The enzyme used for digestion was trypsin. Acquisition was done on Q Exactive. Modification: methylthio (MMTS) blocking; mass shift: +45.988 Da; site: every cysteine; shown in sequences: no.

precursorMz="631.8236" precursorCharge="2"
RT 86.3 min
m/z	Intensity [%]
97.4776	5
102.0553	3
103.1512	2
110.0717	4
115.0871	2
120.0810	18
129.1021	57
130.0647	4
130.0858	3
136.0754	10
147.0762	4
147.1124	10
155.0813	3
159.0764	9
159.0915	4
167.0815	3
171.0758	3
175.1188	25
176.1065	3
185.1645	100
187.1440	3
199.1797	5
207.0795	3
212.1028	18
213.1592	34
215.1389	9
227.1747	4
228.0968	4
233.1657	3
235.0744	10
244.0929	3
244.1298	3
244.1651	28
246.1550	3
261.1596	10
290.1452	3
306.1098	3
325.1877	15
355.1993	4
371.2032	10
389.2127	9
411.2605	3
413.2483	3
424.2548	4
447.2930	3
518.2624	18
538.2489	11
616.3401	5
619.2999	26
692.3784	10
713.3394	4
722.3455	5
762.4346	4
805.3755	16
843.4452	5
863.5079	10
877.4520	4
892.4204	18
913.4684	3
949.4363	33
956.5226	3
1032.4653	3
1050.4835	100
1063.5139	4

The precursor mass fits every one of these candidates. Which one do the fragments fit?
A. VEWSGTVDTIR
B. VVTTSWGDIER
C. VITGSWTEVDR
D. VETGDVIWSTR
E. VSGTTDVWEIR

C fits best.

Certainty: very strong
Ions assigned:
175.1188: y1
290.1452: y2
389.2127: y3
619.2999: y5
805.3755: y6
892.4204: y7
949.4363: y8
1050.4835: y9
213.1592: b2
371.2032: y3-H2O
1032.4653: y9-H2O
185.1645: a2
159.0764: TG internal
187.1440: IT-CO internal
215.1389: IT internal
102.0553: immonium E
159.0915: immonium W